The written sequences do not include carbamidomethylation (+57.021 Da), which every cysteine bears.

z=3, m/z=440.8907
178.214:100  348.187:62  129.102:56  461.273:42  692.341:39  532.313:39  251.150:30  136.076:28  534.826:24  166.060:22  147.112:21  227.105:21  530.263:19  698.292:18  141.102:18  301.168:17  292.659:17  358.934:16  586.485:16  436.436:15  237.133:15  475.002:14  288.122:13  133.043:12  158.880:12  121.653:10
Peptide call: TGEK(+114.04)VCALGGSK
Posterior probability: 99%
Molecular formula: C53H93N17O20S | Monoisotopic mass: 1319.6503 Da | Precursor mass error: -0.1 ppm | Explained intensity: 44% | Bonds covered: 7 of 11 | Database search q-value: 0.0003 | Protein match: WD repeat-containing protein 1 (WDR1, O75083) | Location: 220-231 | Neutral mass: 1319.650 Da | Stretches of unproven order: T1-E3, G9-S11
Fragment matches:
y4 348.187
y1-H2O 129.102
y5 461.273
y7 692.341
y6 532.313
y1 147.112
b4 530.263
b3 288.122
C(cam) immonium 133.043

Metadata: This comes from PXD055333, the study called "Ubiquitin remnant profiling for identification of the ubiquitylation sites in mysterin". The sample was sourced from Homo sapiens. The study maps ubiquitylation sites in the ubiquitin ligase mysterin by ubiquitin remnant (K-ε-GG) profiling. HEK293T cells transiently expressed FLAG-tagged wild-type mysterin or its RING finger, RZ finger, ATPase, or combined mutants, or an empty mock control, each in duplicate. Sample conditions: strain: HEK293T; material: cells; genotype: mysterin RING finger and RZ finger mutant (H4014N/H4509A) overexpression; extract: K-ε-GG ubiquitin remnant peptide enrichment. The peptides come from proteins digested with trypsin. The spectra come from Orbitrap Fusion Lumos, and fragmentation was by HCD.